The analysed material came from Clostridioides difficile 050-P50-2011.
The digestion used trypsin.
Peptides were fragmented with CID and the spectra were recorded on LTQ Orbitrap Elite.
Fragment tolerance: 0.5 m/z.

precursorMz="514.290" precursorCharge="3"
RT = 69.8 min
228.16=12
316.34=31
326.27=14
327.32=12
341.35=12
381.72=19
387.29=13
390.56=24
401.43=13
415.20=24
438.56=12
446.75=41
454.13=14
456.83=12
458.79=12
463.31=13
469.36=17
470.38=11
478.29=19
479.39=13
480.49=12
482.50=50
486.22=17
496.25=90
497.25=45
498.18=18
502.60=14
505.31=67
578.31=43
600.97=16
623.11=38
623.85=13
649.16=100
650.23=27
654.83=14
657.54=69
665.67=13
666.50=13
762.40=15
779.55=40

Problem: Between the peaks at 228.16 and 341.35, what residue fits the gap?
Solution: Spacing 113.19 -> leucine or isoleucine (L/I), residue mass 113.08.

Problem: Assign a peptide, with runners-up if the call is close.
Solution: NIIPVELIAENTSK [0.99]

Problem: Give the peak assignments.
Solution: 649.16 [y6], 657.54 [y12^2], 482.50 [b9^2], 578.31 [y5], 446.75 [b8^2], 779.55 [b7], 650.23 [y6 iso1], 390.56 [b7^2], 600.97 [y11^2], 762.40 [y7], 654.83 [b12^2], 666.50 [b6], 228.16 [b2], 341.35 [b3]